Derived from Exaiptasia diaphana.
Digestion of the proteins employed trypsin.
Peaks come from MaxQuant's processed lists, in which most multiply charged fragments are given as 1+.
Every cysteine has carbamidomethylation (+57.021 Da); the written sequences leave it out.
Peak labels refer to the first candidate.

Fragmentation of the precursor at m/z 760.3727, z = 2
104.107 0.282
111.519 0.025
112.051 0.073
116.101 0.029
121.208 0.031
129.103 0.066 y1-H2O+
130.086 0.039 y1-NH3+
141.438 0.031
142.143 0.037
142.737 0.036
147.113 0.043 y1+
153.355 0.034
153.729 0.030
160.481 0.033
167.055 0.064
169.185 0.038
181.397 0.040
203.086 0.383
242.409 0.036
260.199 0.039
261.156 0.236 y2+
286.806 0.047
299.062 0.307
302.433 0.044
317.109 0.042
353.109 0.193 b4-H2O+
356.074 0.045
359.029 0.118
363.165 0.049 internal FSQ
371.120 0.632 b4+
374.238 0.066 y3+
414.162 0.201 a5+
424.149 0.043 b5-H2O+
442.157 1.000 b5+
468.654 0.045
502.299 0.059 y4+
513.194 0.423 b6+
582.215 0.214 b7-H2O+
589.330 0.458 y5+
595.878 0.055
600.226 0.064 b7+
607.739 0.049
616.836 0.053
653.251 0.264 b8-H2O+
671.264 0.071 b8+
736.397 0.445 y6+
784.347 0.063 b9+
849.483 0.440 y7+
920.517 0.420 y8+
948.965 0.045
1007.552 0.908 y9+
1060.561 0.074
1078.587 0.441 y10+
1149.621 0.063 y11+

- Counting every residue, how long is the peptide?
  Peptide length = 15 residues.

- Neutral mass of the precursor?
  1518.731 Da; that is (m/z − 1.00728) times 2.

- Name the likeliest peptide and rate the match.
  (-17.03)-QDSGAASALFSQINK (prob. 0.99)